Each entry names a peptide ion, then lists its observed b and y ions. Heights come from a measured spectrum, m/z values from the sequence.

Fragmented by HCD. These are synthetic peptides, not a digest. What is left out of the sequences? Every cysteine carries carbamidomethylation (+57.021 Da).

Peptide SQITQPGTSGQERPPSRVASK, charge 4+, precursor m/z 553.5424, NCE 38
147.113(9) "y(1)",
216.098(82) "b(2)",
234.145(3) "y(2)",
329.182(10) "b(3)",
421.248(2) "y(8)^2+",
430.230(6) "b(4)",
466.920(2) "y(13)^3+",
499.299(5) "y(9)^2+",
551.960(24) "y(16)^3+",
558.288(2) "b(5)",
563.820(2) "y(10)^2+",
627.849(4) "y(11)^2+",
636.329(3) "b(18)^3+",
656.360(18) "y(12)^2+",
699.876(31) "y(13)^2+",
750.400(21) "y(14)^2+",
778.911(55) "y(15)^2+",
827.437(100) "y(16)^2+",
841.489(7) "y(8)",
891.466(2) "y(17)^2+"

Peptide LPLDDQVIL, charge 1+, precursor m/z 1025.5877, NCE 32
211.144(29) "b(2)",
245.186(3) "y(2)",
324.228(9) "b(3)",
439.255(28) "b(4)",
472.313(1) "y(4)",
554.282(37) "b(5)",
682.341(87) "b(6)",
781.409(100) "b(7)",
894.493(20) "b(8)",
912.504(8) "y(8)"

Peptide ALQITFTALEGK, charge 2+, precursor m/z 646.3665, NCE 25
147.113(16) "y(1)",
185.128(39) "b(2)",
204.134(14) "y(2)",
313.187(88) "b(3)",
426.271(17) "b(4)",
517.298(15) "y(5)",
554.306(33) "y(10)^2+",
618.346(34) "y(6)",
765.414(41) "y(7)",
866.462(100) "y(8)",
979.546(81) "y(9)",
1107.604(21) "y(10)"

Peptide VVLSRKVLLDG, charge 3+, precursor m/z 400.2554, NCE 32
191.066(98) "y(2)",
199.144(56) "b(2)",
304.150(20) "y(3)",
400.753(6) "y(7)^2+",
444.269(11) "y(8)^2+",
500.811(100) "y(9)^2+",
550.345(76) "y(10)^2+",
683.456(58) "b(6)",
887.531(41) "y(8)",
1000.615(12) "y(9)"

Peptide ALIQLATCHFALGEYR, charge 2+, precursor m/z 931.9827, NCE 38
175.119(57) "y(1)",
185.128(100) "b(2)",
298.213(49) "b(3)",
338.182(71) "y(2)",
524.246(26) "y(4)",
637.330(21) "y(5)",
708.367(34) "y(6)",
855.436(67) "y(7)",
992.495(51) "y(8)",
1253.573(65) "y(10)",
1324.610(91) "y(11)",
1437.694(44) "y(12)",
1565.753(21) "y(13)"

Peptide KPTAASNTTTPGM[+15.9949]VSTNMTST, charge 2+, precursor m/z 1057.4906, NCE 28
120.066(1) "y(1)",
207.098(4) "y(2)",
226.155(10) "b(2)",
308.145(5) "y(3)",
327.203(2) "b(3)",
398.240(5) "b(4)",
439.186(5) "y(4)",
469.277(11) "b(5)",
553.229(6) "y(5)",
556.309(6) "b(6)",
564.288(1) "b(12)^2+",
637.806(7) "b(13)^2+",
654.276(3) "y(6)",
670.352(8) "b(7)",
687.340(8) "b(14)^2+",
730.856(3) "b(15)^2+",
741.308(5) "y(7)",
771.400(13) "b(8)",
838.401(3) "b(17)^2+",
840.377(4) "y(8)",
872.447(29) "b(9)",
903.922(13) "b(18)^2+",
954.445(1) "b(19)^2+",
973.495(100) "b(10)",
987.412(2) "y(9)",
1070.548(3) "b(11)",
1127.569(5) "b(12)",
1141.486(33) "y(11)",
1242.534(4) "y(12)",
1274.604(13) "b(13)",
1373.673(17) "b(14)",
1460.705(7) "b(15)",
1561.753(4) "b(16)",
1675.796(3) "b(17)",
1806.836(1) "b(18)"

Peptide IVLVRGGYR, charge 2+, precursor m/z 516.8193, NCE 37
175.119(65) "y(1)",
213.160(100) "b(2)",
304.667(6) "y(5)^2+",
326.244(22) "b(3)",
338.182(2) "y(2)",
354.201(9) "y(6)^2+",
395.204(4) "y(3)",
410.743(17) "y(7)^2+",
425.312(2) "b(4)",
452.225(46) "y(4)",
460.277(29) "y(8)^2+",
581.413(9) "b(5)",
608.326(5) "y(5)",
695.456(4) "b(7)",
707.395(6) "y(6)",
820.479(12) "y(7)",
858.520(16) "b(8)",
919.547(4) "y(8)"

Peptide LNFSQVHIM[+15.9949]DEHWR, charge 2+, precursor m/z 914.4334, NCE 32
175.119(73) "y(1)",
228.134(100) "b(2)",
361.198(31) "y(2)",
498.257(60) "y(3)",
570.256(25) "y(8)^2+",
590.293(26) "b(5)",
619.790(32) "y(9)^2+",
627.300(89) "y(4)",
689.362(36) "b(6)",
727.336(34) "y(11)^2+",
800.870(25) "y(12)^2+",
1002.446(56) "y(7)",
1139.505(71) "y(8)",
1238.573(41) "y(9)"

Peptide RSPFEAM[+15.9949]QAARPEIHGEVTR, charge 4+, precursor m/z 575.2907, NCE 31
175.119(17) "y(1)",
244.140(5) "b(2)",
309.156(6) "b(5)^2+",
344.674(8) "b(6)^2+",
349.683(46) "y(6)^2+",
375.235(9) "y(3)",
406.225(34) "y(7)^2+",
418.192(7) "b(7)^2+",
488.262(13) "b(4)",
488.595(5) "y(13)^3+",
504.278(11) "y(4)",
519.272(8) "y(9)^2+",
534.268(9) "b(14)^3+",
537.607(11) "y(14)^3+",
561.286(95) "y(15)^3+",
561.299(95) "y(5)",
579.955(13) "b(15)^3+",
597.323(8) "y(10)^2+",
598.962(7) "b(16)^3+",
617.304(36) "b(5)",
632.841(30) "y(11)^2+",
641.976(7) "b(17)^3+",
668.360(34) "y(12)^2+",
685.674(11) "y(18)^3+",
688.341(36) "b(6)",
698.358(14) "y(6)",
732.389(48) "y(13)^2+",
744.357(49) "b(13)^2+",
800.899(100) "b(14)^2+",
805.907(10) "y(14)^2+",
835.377(10) "b(7)"